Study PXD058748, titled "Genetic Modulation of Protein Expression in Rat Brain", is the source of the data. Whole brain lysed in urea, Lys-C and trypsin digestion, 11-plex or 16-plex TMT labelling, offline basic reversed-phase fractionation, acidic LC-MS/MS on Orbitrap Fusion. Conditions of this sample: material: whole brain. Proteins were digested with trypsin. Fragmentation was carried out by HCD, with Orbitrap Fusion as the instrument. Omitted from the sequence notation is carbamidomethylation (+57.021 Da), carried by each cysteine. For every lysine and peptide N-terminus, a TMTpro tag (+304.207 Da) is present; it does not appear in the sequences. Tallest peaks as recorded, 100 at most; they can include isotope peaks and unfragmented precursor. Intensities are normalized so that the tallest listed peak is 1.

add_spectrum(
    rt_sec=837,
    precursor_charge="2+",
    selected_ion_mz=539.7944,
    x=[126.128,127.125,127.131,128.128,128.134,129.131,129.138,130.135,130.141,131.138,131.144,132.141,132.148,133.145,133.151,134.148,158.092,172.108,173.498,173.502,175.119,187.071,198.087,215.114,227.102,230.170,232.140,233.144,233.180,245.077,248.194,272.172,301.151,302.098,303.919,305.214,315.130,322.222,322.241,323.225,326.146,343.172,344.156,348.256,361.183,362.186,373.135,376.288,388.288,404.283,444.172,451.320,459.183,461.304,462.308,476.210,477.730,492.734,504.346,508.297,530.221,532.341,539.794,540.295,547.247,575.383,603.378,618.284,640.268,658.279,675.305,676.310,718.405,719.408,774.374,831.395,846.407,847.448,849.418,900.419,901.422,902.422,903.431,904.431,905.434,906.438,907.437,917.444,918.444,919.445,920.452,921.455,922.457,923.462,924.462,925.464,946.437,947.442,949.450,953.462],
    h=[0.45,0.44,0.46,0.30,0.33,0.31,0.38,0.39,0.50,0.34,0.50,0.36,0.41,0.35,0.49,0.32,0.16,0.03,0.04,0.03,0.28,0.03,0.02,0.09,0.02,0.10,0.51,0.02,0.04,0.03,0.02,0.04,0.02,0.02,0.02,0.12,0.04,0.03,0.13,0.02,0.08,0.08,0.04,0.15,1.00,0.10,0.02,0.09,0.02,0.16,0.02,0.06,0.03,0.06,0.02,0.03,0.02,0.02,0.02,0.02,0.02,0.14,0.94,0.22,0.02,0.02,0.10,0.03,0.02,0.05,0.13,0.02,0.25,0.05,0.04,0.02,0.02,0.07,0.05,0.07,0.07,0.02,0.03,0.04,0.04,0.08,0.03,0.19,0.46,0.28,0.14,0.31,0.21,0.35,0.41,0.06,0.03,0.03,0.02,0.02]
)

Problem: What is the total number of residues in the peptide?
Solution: 8 amino acid residues.

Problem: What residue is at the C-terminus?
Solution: Residue: arginine (R).

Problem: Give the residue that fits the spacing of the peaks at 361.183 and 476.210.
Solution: The spacing of 115.027 matches aspartate (D), whose residue mass is 115.027.

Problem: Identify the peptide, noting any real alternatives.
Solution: VGAADEGR 0.99

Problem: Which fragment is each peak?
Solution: y1 at 175.119, y2 at 232.140, y3 at 361.183, y4 at 476.210, y5 at 547.247, y6 at 618.284, y7 at 675.305, b1 at 404.283, b2 at 461.304, b3 at 532.341, b4 at 603.378, b5 at 718.405, b6 at 847.448, y1-NH3 at 158.092, y2-NH3 at 215.114, y3-H2O at 343.172, y3-NH3 at 344.156, y4-NH3 at 459.183, y5-NH3 at 530.221, y7-NH3 at 658.279, a1 at 376.288, a3 at 504.346, a4 at 575.383, p++ at 539.794, int AD at 187.071, int DE at 245.077, int DEG at 302.098, int GAAD at 315.130, int ADEG at 373.135, intact tag at 305.214, reporter at 126.128, reporter at 127.125, reporter at 127.131, reporter at 128.128, reporter at 128.134, reporter at 129.131, reporter at 129.138, reporter at 130.135, reporter at 130.141, reporter at 131.138, reporter at 131.144, reporter at 132.141, reporter at 132.148, reporter at 133.145, reporter at 133.151, reporter at 134.148, y2 13C at 233.144, y3 13C at 362.186, b2 13C at 462.308, p++ 13C at 540.295, y7 13C at 676.310, b5 13C at 719.408